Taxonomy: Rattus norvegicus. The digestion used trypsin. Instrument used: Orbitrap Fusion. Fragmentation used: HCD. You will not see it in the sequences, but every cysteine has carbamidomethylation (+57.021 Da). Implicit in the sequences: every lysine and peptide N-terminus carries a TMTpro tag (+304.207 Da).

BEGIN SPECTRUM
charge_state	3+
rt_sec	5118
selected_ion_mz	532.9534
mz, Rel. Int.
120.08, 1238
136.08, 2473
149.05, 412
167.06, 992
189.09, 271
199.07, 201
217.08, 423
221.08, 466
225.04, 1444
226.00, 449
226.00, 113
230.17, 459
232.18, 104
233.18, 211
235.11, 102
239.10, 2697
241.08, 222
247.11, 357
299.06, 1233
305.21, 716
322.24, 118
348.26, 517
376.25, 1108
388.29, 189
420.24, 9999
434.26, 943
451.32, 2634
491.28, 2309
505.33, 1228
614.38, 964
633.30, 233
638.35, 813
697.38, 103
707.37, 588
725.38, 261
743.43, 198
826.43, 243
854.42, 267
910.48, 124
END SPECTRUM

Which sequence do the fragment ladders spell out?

The precursor appears at m/z 532.9534 with charge 3+; its neutral mass is 1595.838 Da.

From the C-terminus, the y series, with water plus one proton (19.018) as its origin:
y1 451.32: +432.30 = K(+304.21)
y2 614.38: +163.06 = Y
y3 743.43: +129.05 = E
Last y ion to whole peptide (MH+): 853.42 = a stretch that the mass alone does not identify

For the b series, read from the N-terminus and start from a proton (1.007):
b1 376.25: +375.24 = A with the terminal +304.21
b2 491.28: +115.03 = D
b3 638.35: +147.07 = F
b4 725.38: +87.03 = S
b5 854.42: +129.04 = E
Gap from the last b ion to MH+ - H2O: 724.42 = a stretch that the mass alone does not identify

The match is the peptide ADFSEEYK. Its calculated mass is 1595.833 Da.

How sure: very high
Assignments:
m/z 451.32: y1
m/z 614.38: y2
m/z 743.43: y3
m/z 376.25: b1
m/z 491.28: b2
m/z 638.35: b3
m/z 725.38: b4
m/z 854.42: b5
m/z 707.37: b4-H2O
m/z 348.26: a1
m/z 697.38: a4
m/z 826.43: a5
m/z 120.08: imm F
m/z 136.08: imm Y
m/z 305.21: tag ion